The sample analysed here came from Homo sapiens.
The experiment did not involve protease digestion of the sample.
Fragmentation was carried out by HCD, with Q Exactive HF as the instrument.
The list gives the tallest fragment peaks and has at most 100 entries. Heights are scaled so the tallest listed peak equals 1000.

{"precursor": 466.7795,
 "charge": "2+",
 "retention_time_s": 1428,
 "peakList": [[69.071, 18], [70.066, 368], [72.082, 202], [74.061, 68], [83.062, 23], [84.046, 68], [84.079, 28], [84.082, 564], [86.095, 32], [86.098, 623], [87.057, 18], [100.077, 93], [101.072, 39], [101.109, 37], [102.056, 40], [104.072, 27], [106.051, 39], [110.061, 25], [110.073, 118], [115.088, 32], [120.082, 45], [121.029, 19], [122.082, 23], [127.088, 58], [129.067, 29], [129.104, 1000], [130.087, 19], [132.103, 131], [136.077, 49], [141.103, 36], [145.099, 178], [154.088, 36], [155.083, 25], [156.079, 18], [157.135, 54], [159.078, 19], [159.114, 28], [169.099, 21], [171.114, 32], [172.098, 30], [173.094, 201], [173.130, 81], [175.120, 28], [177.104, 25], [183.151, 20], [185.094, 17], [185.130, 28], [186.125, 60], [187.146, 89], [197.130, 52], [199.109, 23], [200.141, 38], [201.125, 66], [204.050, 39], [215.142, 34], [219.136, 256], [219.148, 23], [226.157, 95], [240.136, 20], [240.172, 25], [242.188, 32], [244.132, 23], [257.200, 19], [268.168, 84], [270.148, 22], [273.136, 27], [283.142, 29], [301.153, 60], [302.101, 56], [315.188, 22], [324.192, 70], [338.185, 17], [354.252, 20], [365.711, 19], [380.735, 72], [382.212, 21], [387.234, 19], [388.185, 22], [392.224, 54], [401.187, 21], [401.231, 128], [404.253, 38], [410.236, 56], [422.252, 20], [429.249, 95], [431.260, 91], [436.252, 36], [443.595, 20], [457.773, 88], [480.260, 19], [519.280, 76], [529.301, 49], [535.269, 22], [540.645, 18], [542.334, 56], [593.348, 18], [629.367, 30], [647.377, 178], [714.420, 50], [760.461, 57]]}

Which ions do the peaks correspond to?
  86.098 immonium L/I
  84.082 immonium K-NH3
  219.136 y2
  173.094 b2
  145.099 a2
  647.377 y6
  132.103 y1
  401.231 b8^2
  429.249 KDGK internal
  431.260 y8^2
  457.773 p-H2O^2
  268.168 b3-H2O
  519.280 y5
  380.735 y7^2
  324.192 y6^2
  74.061 immonium T
  201.125 y2-H2O
  301.153 KDG internal
  760.461 y7
  392.224 b8-H2O^2
  714.420 b7
  529.301 b5
  404.253 y4
  101.109 immonium K
  629.367 y6-H2O
  155.083 b2-H2O
  315.188 y6-H2O^2
  388.185 DGKS internal
  422.252 y8-H2O^2

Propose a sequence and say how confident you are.
ATIKDGKSL, probability 99%

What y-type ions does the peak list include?
y1, y2, y4, y5, y6, y7 and y8.

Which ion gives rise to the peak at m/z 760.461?
At m/z 760.461: y7, corresponding to the last 7 residues (IKDGKSL), charge 1+.